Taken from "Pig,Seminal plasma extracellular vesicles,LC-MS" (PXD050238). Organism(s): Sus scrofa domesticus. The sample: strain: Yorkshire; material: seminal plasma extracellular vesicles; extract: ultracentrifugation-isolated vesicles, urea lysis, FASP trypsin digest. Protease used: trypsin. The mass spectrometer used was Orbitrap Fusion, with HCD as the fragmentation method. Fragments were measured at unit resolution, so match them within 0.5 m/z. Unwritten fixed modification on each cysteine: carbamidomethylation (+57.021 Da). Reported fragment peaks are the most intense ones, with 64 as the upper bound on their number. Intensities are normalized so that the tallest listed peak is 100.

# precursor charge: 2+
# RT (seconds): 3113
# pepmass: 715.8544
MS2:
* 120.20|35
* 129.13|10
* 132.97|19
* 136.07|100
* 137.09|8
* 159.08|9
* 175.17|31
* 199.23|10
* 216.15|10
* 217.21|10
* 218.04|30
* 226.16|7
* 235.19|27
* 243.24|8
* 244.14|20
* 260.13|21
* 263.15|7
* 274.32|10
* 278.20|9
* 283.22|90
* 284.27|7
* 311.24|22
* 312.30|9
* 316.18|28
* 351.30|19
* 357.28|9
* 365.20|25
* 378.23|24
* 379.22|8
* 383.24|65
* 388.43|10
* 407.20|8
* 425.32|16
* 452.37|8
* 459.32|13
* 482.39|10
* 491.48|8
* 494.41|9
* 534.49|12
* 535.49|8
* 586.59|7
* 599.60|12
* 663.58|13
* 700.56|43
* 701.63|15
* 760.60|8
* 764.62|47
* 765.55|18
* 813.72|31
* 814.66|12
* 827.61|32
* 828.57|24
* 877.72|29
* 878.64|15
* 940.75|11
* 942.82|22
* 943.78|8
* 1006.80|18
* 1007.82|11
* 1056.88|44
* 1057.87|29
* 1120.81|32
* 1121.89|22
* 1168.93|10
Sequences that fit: {"FYNELTEM[Oxidation]LVR": "99%"}
Molecular formula: C64H99N15O20S
Theoretical neutral mass: 1429.6912 Da
Explained intensity: 37%
Bonds covered: 8 of 10
Observed mass: 1429.694 Da
Residues whose order the peaks leave open: F1-Y2, M8-L9
Annotation:
136.07  immonium Y
175.17  y1
274.32  y2
283.22  a2
311.24  b2
425.32  b3
534.49  y4
663.58  y5
764.62  y6
765.55  y6 M+1
877.72  y7
878.64  y7 M+1
1006.80  y8
1007.82  y8 M+1
1120.81  y9
1121.89  y9 M+1